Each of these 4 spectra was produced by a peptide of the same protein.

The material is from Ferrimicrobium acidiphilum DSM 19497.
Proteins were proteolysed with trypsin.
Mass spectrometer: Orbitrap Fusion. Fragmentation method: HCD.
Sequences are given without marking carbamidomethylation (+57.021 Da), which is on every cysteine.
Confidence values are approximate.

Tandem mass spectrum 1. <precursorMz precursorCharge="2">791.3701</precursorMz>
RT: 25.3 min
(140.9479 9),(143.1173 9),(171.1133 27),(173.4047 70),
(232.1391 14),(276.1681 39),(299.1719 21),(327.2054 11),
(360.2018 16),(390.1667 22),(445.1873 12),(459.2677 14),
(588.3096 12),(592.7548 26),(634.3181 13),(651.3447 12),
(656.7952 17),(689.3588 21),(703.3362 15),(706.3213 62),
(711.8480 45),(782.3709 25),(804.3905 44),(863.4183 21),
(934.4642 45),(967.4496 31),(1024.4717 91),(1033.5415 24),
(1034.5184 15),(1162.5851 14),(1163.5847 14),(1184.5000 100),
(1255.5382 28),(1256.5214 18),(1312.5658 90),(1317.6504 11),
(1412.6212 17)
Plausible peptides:
1. VAVGACGYDTEVQGR - very high, 99%
Peaks accounted for: y10 (1184.5000), y9 (1024.4717), y12 (1312.5658), y13 2+ (706.3213), y7 (804.3905), y8 (967.4496), y11 (1255.5382), b2 (171.1133), y10 2+ (592.7548), p-H2O 2+ (782.3709), internal AVGA (299.1719), y6 (689.3588), y12 2+ (656.7952), y3 (360.2018), y4 (459.2677), y2 (232.1391), y5 (588.3096), b4 (327.2054), a2 (143.1173)

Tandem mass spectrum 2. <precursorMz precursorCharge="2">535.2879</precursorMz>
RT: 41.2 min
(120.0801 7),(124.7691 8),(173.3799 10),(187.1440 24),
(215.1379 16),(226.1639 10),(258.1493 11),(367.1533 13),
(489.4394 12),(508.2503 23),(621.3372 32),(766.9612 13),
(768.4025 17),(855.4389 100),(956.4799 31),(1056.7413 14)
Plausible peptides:
1. LTSFLDFAR - very high, 99%
Peaks accounted for: y7 (855.4389), y5 (621.3372), y8 (956.4799), a2 (187.1440), y4 (508.2503), y6 (768.4025), b2 (215.1379), immonium F (120.0801)

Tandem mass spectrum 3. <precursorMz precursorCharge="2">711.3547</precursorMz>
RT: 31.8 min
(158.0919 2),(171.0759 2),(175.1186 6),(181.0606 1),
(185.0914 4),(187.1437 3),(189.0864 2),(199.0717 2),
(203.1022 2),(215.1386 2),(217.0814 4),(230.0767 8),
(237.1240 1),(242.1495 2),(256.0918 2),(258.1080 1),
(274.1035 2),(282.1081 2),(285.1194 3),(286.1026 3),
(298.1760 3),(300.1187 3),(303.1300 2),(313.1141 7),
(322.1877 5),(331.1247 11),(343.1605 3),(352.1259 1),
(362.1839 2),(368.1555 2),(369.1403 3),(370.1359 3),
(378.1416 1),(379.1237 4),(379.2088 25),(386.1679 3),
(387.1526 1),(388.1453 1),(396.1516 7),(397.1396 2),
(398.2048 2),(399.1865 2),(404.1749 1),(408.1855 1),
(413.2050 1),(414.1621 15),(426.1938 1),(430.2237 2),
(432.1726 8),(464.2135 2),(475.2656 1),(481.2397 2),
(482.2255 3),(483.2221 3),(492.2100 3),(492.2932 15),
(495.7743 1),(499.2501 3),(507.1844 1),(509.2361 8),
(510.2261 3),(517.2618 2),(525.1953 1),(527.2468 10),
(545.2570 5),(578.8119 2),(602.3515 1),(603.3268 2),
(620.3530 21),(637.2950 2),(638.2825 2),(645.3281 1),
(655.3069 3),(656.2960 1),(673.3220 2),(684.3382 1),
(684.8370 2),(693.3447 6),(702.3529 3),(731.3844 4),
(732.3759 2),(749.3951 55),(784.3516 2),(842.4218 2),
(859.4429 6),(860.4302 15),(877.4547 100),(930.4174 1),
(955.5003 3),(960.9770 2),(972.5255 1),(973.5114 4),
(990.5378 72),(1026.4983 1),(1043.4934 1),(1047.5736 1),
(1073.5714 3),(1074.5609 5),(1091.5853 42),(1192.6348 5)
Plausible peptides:
1. GGDTTLQEQLGFR - very high, 99%
Peaks accounted for: y7 (877.4547), y8 (990.5378), y6 (749.3951), y9 (1091.5853), y3 (379.2088), y5 (620.3530), y4 (492.2932), b5-H2O (414.1621), y7-NH3 (860.4302), b4 (331.1247), b6-H2O (527.2468), b5 (432.1726), b3 (230.0767), b4-H2O (313.1141), y7-H2O (859.4429), y1 (175.1186), b6 (545.2570), y9-NH3 (1074.5609), y10 (1192.6348), y2 (322.1877), y8-NH3 (973.5114), y6-H2O (731.3844), internal DT (217.0814), internal TT-H2O (185.0914), internal LQEQ (499.2501), p-H2O 2+ (702.3529), internal QEQ (386.1679), b7-H2O (655.3069), internal TL-CO (187.1437), y9-H2O (1073.5714), y5-NH3 (603.3268), a4 (303.1300), a6 (517.2618), b7 (673.3220), internal DT-CO (189.0864), internal GDT-H2O (256.0918), internal LQ (242.1495), internal GDT (274.1035), y3-NH3 (362.1839), internal TL (215.1386), internal TT (203.1022), y1-NH3 (158.0919), y7-H2O 2+ (430.2237), b8-H2O (784.3516), internal DT-H2O (199.0717), internal QEQ-H2O (368.1555), y4-NH3 (475.2656), b9 (930.4174), b7-NH3 (656.2960), y8 2+ (495.7743), y11-H2O 2+ (645.3281), a5 (404.1749), b10 (1043.4934), internal QE (258.1080), y8-H2O (972.5255)

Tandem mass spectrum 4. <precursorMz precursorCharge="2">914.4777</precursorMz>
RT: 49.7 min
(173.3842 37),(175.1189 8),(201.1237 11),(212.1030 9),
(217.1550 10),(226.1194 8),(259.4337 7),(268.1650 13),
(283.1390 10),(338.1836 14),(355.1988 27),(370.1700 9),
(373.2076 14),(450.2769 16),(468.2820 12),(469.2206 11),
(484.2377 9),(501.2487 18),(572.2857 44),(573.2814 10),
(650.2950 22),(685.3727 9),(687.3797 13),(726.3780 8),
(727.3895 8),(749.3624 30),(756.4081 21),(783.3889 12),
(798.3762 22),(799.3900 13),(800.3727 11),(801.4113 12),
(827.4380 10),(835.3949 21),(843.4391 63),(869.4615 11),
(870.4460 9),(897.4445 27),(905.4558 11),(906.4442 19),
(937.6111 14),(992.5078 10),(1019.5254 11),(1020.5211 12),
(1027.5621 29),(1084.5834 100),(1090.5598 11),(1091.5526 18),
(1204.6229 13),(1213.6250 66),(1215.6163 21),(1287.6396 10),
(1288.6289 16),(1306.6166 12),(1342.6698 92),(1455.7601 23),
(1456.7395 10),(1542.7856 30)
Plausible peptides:
1. ATISLEEGIASAIAYYR - very high, 99%
Peaks accounted for: y10 (1084.5834), y12 (1342.6698), y11 (1213.6250), y7 (843.4391), y4 (572.2857), y14 (1542.7856), y9 (1027.5621), y8-NH3 (897.4445), b4-H2O (355.1988), y13 (1455.7601), y6 (756.4081), y3 (501.2487), b4 (373.2076), y2 (338.1836), b3-H2O (268.1650), b5-H2O (468.2820), b8-H2O (783.3889), internal IS (201.1237), y16-NH3 2+ (870.4460), y5 (685.3727), y1 (175.1189)

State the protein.
dTDP-glucose 4,6-dehydratase (rfbB, A0A0D8FUD2).

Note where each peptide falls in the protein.
LTSFLDFAR (261-269), VAVGACGYDTEVQGR (270-284), GGDTTLQEQLGFR (295-307), ATISLEEGIASAIAYYR (308-324).

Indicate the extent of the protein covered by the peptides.
The peptides cover 54 of the 330 residues, i.e. 16%.